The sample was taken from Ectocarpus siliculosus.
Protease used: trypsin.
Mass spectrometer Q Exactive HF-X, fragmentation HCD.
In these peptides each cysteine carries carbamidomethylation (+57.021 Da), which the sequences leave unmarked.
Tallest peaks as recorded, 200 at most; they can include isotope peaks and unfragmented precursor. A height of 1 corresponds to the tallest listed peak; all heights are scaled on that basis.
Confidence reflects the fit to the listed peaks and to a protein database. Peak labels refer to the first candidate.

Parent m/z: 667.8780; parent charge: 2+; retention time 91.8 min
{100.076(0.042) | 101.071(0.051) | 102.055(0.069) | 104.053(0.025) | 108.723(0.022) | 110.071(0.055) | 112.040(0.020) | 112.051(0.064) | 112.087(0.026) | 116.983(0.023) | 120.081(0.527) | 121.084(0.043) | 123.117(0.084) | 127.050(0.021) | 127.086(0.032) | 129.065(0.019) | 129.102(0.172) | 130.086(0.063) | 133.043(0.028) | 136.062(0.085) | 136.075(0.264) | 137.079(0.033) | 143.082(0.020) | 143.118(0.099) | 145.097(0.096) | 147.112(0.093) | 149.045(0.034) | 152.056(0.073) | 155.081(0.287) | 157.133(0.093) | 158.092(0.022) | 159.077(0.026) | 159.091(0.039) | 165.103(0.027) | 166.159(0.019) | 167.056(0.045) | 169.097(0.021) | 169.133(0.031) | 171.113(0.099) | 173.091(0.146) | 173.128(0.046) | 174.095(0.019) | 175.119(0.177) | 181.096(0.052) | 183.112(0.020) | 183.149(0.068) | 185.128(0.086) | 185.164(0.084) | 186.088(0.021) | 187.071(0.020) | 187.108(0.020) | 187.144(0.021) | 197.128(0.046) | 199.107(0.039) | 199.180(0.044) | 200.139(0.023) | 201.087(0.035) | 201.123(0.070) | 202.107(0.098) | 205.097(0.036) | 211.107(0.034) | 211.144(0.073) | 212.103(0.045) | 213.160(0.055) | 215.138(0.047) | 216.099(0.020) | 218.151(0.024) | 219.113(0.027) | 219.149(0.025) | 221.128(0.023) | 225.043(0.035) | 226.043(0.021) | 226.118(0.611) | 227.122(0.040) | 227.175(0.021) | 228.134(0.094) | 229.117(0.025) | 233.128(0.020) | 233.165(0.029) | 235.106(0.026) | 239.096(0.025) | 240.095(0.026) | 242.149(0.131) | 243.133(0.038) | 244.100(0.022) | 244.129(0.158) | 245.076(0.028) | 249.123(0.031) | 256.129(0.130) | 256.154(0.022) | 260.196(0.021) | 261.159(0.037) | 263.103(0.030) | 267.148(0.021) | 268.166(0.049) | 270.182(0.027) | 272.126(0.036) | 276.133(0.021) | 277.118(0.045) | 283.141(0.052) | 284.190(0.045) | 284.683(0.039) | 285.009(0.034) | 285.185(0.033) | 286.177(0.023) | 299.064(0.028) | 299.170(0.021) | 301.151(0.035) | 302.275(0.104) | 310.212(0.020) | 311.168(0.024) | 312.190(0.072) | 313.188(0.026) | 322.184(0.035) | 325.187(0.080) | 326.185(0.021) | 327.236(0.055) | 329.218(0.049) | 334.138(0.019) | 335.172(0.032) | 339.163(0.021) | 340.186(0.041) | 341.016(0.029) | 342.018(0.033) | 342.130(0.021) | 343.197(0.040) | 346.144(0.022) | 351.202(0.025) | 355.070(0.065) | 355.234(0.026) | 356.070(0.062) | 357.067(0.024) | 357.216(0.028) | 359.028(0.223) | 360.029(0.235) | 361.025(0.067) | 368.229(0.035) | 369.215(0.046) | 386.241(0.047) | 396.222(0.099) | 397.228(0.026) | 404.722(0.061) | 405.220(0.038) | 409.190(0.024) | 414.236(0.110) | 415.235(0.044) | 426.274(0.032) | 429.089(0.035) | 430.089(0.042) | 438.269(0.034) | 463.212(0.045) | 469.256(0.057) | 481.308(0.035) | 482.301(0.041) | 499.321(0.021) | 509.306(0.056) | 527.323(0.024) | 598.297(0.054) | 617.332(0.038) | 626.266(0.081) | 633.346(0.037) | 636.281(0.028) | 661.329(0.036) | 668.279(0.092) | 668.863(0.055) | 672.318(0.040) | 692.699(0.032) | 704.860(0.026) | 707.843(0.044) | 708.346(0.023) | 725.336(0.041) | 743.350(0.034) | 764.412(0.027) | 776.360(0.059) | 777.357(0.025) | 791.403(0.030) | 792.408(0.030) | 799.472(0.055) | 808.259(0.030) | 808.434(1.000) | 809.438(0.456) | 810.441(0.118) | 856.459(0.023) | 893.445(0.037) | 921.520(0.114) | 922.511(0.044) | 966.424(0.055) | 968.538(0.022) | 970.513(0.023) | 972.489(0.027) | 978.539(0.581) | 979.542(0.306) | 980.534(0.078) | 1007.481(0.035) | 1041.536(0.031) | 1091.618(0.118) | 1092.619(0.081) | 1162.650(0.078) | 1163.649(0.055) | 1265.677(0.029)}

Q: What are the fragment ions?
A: 175.119 (y1 +R) | 322.184 (y2 +F) | 469.256 (y3 +F) | 598.297 (y4 +E) | 808.434 (y6 +PL) | 404.722 (y6^2) | 921.520 (y7 +L) | 978.539 (y8 +G) | 1091.618 (y9 +L) | 1162.650 (y10 +A) | 173.091 (b2 +AT) | 244.129 (b3 +A) | 357.216 (b4 +L) | 414.236 (b5 +G) | 527.323 (b6 +L) | 158.092 (y1-NH3) | 791.403 (y6-NH3) | 155.081 (b2-H2O) | 226.118 (b3-H2O) | 396.222 (b5-H2O) | 509.306 (b6-H2O) | 145.097 (a2) | 329.218 (a4) | 386.241 (a5) | 499.321 (a6) | 143.118 (LG-CO internal) | 157.133 (AL-CO internal) | 171.113 (LG internal) | 183.149 (LP-CO internal) | 185.128 (AL internal) | 211.144 (LP internal) | 215.138 (LE-CO internal) | 242.149 (ALG internal) | 243.133 (LE internal) | 249.123 (EF-CO internal) | 268.166 (GLP internal) | 277.118 (EF internal) | 286.177 (TAL internal) | 340.186 (PLE internal) | 343.197 (TALG internal) | 355.234 (ALGL internal) | 102.055 (imm E) | 112.087 (imm R-NH3) | 120.081 (imm F) | 121.084 (imm F iso1) | 174.095 (b2 iso1) | 227.122 (b3-H2O iso1) | 397.228 (b5-H2O iso1) | 415.235 (b5 iso1) | 792.408 (y6-NH3 iso1) | 809.438 (y6 iso1) | 810.441 (y6 iso2) | 979.542 (y8 iso1) | 1092.619 (y9 iso1) | 1163.649 (y10 iso1)

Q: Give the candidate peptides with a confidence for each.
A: ATALGLPLEFFR
Reliability: 99%
Next best: -

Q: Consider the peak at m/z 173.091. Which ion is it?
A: That's b2 at m/z 173.091, in other words the first 2 residues (AT), charge 1+.